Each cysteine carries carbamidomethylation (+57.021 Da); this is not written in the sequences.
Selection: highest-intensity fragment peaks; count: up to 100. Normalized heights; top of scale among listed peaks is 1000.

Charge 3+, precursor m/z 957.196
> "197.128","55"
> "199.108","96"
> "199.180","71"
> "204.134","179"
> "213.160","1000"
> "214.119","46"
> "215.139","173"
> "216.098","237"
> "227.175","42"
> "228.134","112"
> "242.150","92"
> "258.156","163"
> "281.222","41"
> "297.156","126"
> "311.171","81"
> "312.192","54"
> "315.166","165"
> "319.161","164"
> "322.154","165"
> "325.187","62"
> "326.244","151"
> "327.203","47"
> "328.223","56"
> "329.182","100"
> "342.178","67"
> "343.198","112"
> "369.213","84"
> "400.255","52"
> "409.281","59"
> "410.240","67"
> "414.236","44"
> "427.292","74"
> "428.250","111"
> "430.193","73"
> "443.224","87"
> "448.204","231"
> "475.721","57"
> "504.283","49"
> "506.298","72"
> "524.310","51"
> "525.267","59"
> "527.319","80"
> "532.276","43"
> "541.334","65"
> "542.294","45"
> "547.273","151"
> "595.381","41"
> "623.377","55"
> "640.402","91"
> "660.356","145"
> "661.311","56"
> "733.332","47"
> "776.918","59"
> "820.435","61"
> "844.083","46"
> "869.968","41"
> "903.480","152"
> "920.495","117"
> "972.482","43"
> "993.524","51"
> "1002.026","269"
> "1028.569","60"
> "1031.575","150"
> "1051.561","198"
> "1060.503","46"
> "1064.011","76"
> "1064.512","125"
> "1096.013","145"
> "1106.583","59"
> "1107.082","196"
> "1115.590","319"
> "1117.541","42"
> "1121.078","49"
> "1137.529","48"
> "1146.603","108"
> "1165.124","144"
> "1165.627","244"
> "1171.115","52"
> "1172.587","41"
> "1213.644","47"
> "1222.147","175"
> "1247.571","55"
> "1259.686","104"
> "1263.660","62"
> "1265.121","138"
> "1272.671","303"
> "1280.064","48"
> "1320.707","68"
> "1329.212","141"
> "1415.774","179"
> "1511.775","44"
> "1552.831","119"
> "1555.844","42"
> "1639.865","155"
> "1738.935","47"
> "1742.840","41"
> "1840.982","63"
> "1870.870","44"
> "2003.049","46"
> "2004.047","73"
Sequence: VLITNVQVYTVSHGVIDKGSVLVEDGK
Confidence: 99%
Formula: C128H213N33O41; Theoretical neutral mass: 2868.5597 Da; Bond coverage: 21 of 26; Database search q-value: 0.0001; Protein match: Dihydroorotase (COPRO5265_0356, B5Y7H5); Protein positions: 3-29; Organism: Coprothermobacter proteolyticus; Observed mass: 2868.566 Da
Peak annotations: 197.128 is internal IT-H2O, 199.180 is internal LI-CO, 204.134 is y2, 213.160 is b2, 214.119 is internal NV, 215.139 is internal IT, 216.098 is internal TN, 227.175 is internal LI, 228.134 is internal VQ, 297.156 is internal TNV-H2O, 311.171 is internal ITN-H2O, 315.166 is internal TNV, 319.161 is y3, 326.244 is b3, 327.203 is internal VQV, 328.223 is internal LIT, 329.182 is internal ITN, 342.178 is internal NVQ, 409.281 is b4-H2O, 414.236 is internal IDKG, 427.292 is b4, 428.250 is internal ITNV, 430.193 is y4-H2O, 443.224 is internal TNVQ, 448.204 is y4, 524.310 is b5-NH3, 541.334 is b5, 547.273 is y5, 623.377 is b6-NH3, 640.402 is b6, 660.356 is y6, 776.918 is y15 2+, 820.435 is y16 2+, 869.968 is y17 2+, 903.480 is y9, 920.495 is y18 2+, 1002.026 is y19 2+, 1031.575 is y10, 1051.561 is y20 2+, 1106.583 is y21-H2O 2+, 1107.082 is y21-NH3 2+, 1115.590 is y21 2+, 1146.603 is y11, 1165.124 is y22 2+, 1165.627 is y22 2+ M+1, 1222.147 is y23 2+, 1259.686 is y12, 1263.660 is y24-H2O 2+, 1272.671 is y24 2+, 1320.707 is y25-NH3 2+, 1329.212 is y25 2+, 1415.774 is y14, 1552.831 is y15, 1639.865 is y16, 1738.935 is y17, 2003.049 is y19, 2004.047 is y19 M+1
Probable co-eluting peptide: AGITPAQIDYVCAHGTSTPLNDVIETK/3 at m/z 957.81, with 242.150 is b3, 343.198 is b4, 1028.569 is y9, 1511.775 is y14, 1742.840 is y16

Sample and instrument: A cellulose-degrading, methane-producing microbial consortium (SEM1b) enriched from a biogas reactor was grown on spruce cellulose and sampled over its life cycle at eight time points in triplicate flasks. Metaproteomics, with metatranscriptomics and metabolomics, was used to estimate absolute protein and RNA levels and protein-to-RNA ratios per population over time. Experimental condition: organism: SEM1b microbial consortium (Ruminiclostridium thermocellum, Coprothermobacter proteolyticus, Methanothermobacter thermautotrophicus and others); material: cells from culture; medium: spruce cellulose medium; time: 23 h. The proteins were cleaved with trypsin. The fragmentation method was HCD, and the measurements were made on Q Exactive.